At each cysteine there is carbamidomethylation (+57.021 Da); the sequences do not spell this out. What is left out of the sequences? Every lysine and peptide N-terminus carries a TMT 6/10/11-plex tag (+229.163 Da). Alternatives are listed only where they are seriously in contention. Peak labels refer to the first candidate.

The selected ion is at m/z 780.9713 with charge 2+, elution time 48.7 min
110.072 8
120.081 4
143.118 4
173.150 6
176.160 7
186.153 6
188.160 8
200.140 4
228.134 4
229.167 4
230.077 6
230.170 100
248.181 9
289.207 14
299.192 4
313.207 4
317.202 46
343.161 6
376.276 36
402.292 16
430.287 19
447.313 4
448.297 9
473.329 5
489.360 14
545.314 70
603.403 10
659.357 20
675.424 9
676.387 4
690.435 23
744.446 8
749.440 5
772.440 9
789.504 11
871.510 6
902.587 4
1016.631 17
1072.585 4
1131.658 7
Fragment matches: y1 +K = 376.276 | y2 +L = 489.360 | y3 +N = 603.403 | y4 +S = 690.435 | y5 +V = 789.504 | y6 +I = 902.587 | y7 +N = 1016.631 | y8 +N(deam) = 1131.658 | b1 +S = 317.202 | b2 +I = 430.287 | b3 +N(deam) = 545.314 | b4 +N = 659.357 | b5 +I = 772.440 | b6 +V = 871.510 | b8 +SN = 1072.585 | a1 = 289.207 | a2 = 402.292 | a5 = 744.446 | int(NI-CO) = 200.140 | int(NI) = 228.134 | int(N(deam)N) = 230.077 | int(IN(deam)N) = 343.161 | whole tag = 230.170
Likeliest peptide: SIN(deam)NIVSNLK [confident, 99%]
Mods: deamidation on N3
Protein: histidine--tRNA ligase (PF3D7_1445100, Q8IL22)
Position in protein: 262-271
Species: Plasmodium falciparum
Order not fixed by the main ion series: none

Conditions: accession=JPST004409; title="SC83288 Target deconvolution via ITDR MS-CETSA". Sample from Plasmodium falciparum. Conditions of this sample: run type: fraction series; material: live cells; treatment: SC83288 dose series and vehicle (DMSO); thermal challenge temperature: 37 °C; TMT channels: 10-point SC83288 concentration range and DMSO; fraction: 8. Protease for the digest: trypsin. The measurements used Q Exactive as the mass spectrometer and HCD for fragmentation.